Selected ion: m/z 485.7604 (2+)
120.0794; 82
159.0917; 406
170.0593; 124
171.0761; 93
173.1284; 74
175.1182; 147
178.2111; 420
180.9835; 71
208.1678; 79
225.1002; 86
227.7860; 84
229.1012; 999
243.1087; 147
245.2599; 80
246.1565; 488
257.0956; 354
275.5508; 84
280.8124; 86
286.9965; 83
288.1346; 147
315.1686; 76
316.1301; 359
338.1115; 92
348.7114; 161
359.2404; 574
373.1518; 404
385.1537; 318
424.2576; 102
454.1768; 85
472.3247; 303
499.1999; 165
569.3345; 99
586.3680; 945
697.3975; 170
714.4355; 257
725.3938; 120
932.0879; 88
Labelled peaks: 175.1182 = y1 +R, 246.1565 = y2 +A, 359.2404 = y3 +L, 472.3247 = y4 +L, 586.3680 = y5 +N, 257.0956 = b2 +C[Pyro-carbamidomethyl]I, 385.1537 = b3 +Q, 499.1999 = b4 +N, 697.3975 = y6-NH3, 229.1012 = a2, 243.1087 = QN internal
Proposed peptides:
1. C[Pyro-carbamidomethyl]IQNLLAR, 0.75
2. other, 0.25

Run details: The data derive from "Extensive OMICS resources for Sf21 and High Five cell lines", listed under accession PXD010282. The study's record names Spodoptera frugiperda and Trichoplusia ni. Sample conditions: strain: High Five; material: cells; extract: tryptic peptides, high pH reversed-phase prefractionated; method: MaxQuant Andromeda peak list, HCD FTMS. The digestion used trypsin. Fragment m/z values are singly charged equivalents where a charge could be assigned, and as recorded otherwise.